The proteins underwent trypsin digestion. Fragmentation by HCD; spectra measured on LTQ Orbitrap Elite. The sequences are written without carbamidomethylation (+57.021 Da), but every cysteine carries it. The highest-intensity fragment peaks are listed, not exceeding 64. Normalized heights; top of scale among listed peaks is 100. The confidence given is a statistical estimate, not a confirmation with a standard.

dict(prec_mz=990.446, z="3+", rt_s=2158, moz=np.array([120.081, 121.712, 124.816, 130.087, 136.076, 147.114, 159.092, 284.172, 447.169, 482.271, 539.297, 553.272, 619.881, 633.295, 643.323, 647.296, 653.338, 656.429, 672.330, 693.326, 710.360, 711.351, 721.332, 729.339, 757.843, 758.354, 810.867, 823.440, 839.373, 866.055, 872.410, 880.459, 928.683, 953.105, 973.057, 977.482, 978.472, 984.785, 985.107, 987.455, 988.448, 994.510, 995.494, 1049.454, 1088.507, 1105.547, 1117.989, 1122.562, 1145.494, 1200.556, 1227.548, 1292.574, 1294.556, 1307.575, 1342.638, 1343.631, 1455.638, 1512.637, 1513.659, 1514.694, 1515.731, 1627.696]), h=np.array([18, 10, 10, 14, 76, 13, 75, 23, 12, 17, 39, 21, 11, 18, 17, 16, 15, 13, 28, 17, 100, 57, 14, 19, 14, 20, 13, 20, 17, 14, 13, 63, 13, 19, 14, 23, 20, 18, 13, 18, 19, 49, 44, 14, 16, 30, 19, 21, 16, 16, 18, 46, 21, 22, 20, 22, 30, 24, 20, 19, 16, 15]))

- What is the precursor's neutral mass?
  2968.316 Da, obtained as 3 × (m/z − 1.00728).

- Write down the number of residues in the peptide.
  27 residues in total.

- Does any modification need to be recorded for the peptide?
  Yes, deamidation on N14.

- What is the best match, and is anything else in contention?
    LGWSQYHDTGFYGN[Deamidated]GYQNGIGNGPTHK (prob. 0.85)

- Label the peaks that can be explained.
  {"y1": 147.11, "y2": 284.17, "y4": 482.27, "y5": 539.30, "y6": 653.34, "y7": 710.36, "y8": 823.44, "y9": 880.46, "y10": 994.51, "y11": 1122.56, "y12(2+)": 643.32, "y13": 1342.64, "y14(2+)": 729.34, "y15": 1514.69, "y15(2+)": 757.84, "y16(2+)": 839.37, "y20(2+)": 1049.45, "y21(2+)": 1117.99, "b7": 872.41, "b10": 1145.49, "b11": 1292.57, "b12": 1455.64, "b13": 1512.64, "b14": 1627.70, "y1-17": 130.09, "y7-17": 693.33, "y10-17": 977.48, "y11-17": 1105.55, "y11-17(2+)": 553.27, "p-17(3+)": 984.79, "Imm-F": 120.08, "Imm-Y": 136.08, "Imm-W": 159.09, "y13 M+1": 1343.63}

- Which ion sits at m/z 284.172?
  The ion y2 gives the peak at m/z 284.172; it corresponds to the last 2 residues (HK), charge 1+.